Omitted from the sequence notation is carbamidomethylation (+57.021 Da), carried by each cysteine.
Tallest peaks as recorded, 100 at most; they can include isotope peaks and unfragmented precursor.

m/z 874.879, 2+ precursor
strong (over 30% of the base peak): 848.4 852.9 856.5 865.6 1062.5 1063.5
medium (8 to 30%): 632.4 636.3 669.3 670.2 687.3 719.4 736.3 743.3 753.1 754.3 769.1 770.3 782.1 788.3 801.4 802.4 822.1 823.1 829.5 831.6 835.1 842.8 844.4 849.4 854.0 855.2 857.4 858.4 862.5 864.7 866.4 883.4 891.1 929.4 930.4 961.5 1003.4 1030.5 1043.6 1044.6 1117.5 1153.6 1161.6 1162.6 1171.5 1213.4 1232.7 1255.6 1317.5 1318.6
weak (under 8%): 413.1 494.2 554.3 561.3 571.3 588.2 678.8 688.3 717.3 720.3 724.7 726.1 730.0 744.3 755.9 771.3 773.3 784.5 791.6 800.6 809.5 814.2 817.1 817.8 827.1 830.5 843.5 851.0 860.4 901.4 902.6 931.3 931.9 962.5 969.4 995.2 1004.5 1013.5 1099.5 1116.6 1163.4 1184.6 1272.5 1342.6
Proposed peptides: {"MFGAEDEFGEAAIM[Oxidation]SK": "90%"}
Elemental formula: C75H113N17O27S2
Calculated mass: 1747.7433 Da
Matched intensity: 9%
Bond coverage: 7 of 15
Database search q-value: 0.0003
Species: Ceratopteris richardii
Neutral mass: 1747.743 Da
Marked peaks: 494.2 y_4 | 636.3 y_6 | 809.5 y_15++ | 865.6 precursor-H2O++ | 969.4 y_9 | 1184.6 b_11 | 1213.4 y_11 | 1255.6 b_12 | 1342.6 y_12

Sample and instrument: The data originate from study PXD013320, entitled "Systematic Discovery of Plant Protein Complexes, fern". Species: Ceratopteris richardii. Sample details: run type: fraction series; material: frond extract; extract: native extract, size exclusion chromatography. The protease used was trypsin. Measured on Orbitrap Fusion. The fragment scans are low resolution (about ±0.5 m/z).